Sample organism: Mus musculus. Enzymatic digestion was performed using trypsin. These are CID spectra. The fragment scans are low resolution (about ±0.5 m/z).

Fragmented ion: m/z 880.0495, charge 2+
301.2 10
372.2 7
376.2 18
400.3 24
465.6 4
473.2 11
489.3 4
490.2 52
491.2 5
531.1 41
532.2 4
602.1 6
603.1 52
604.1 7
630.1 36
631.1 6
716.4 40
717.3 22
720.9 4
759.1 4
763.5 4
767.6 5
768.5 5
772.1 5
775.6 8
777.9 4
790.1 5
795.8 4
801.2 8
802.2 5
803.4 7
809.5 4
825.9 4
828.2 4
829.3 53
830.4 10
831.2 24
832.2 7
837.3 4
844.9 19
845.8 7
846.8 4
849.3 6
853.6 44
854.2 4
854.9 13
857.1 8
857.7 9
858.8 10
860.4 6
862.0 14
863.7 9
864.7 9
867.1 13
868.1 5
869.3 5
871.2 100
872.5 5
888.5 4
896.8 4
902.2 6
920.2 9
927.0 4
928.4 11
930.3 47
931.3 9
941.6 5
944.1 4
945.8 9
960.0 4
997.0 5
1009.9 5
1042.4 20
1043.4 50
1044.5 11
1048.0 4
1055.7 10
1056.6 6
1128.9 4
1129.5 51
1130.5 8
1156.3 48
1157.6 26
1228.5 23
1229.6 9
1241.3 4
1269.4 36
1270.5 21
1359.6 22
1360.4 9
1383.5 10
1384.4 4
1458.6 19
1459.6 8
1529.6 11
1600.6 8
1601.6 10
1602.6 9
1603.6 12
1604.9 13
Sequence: (+229.16)-AVMVSNVLLINK(+229.16) (prob. 99%)
Modified residues: a TMT 6/10/11-plex tag on the N-terminus and a TMT 6/10/11-plex tag on K12 | Precursor error: +0.1 ppm | Bond coverage: 11 of 11 | Protein: Guanine deaminase (Gda, Q9R111) | Protein positions: 346-357 | Precursor neutral mass: 1758.084 Da | Order not shown by the fragments: none
Fragment assignments: 372.2 is a2 | 376.2 is y1 | 400.3 is b2 | 473.2 is y2-NH3 | 490.2 is y2 | 491.2 is y2 13C | 531.1 is b3 | 532.2 is b3 13C | 602.1 is a4 | 603.1 is y3 | 604.1 is y3 13C | 630.1 is b4 | 631.1 is b4 13C | 716.4 is y4 | 829.3 is y5 | 830.4 is y5 13C | 831.2 is b6 | 832.2 is b6 13C | 871.2 is p-H2O++ | 928.4 is y6 | 930.3 is b7 | 931.3 is b7 13C | 1042.4 is y7 | 1043.4 is b8 | 1044.5 is b8 13C | 1129.5 is y8 | 1130.5 is y8 13C | 1156.3 is b9 | 1228.5 is y9 | 1229.6 is y9 13C | 1269.4 is b10 | 1270.5 is b10 13C | 1359.6 is y10 | 1360.4 is y10 13C | 1383.5 is b11 | 1384.4 is b11 13C | 1458.6 is y11 | 1459.6 is y11 13C